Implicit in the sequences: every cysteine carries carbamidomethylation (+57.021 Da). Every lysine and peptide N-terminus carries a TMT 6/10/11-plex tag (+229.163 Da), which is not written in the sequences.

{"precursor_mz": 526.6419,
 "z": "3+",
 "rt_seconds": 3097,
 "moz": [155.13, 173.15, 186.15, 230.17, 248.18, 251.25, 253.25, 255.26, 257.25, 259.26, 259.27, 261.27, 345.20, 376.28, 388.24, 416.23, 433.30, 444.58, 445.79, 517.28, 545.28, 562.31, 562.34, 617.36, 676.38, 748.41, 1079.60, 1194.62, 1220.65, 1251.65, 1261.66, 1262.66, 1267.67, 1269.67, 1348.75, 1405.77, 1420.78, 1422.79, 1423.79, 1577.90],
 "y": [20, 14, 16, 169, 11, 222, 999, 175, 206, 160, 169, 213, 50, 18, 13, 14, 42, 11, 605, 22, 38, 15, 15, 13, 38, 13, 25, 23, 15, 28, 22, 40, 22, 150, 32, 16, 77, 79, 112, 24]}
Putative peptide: DAEKNEGK
Confidence in the match: strong
Share of listed intensity explained: 12% | Bonds covered: 7 of 7 | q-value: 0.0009 | Organism: Mytilus galloprovincialis | Measured neutral mass: 1576.904 Da | Order not fixed by the main ion series: none
Marked peaks: {"376.28": "y_1", "433.30": "y_2", "562.34": "y_3", "676.38": "y_4", "617.36": "y_7²⁺", "345.20": "b_1", "416.23": "b_2", "545.28": "b_3", "388.24": "a_2", "517.28": "a_3", "1577.90": "p", "230.17": "tag ion"}

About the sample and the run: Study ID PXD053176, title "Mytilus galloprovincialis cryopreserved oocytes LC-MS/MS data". Species sampled: Mytilus galloprovincialis. Sample conditions: material: oocytes; multiplexed conditions: seawater control, DMSO 1.5 M, ethylene glycol 1.5 M, each cryoprotectant with flash freezing or monitored slow freezing; fraction: 3. Protease for the digest: trypsin. Mass spectrometer used: LTQ Orbitrap Elite.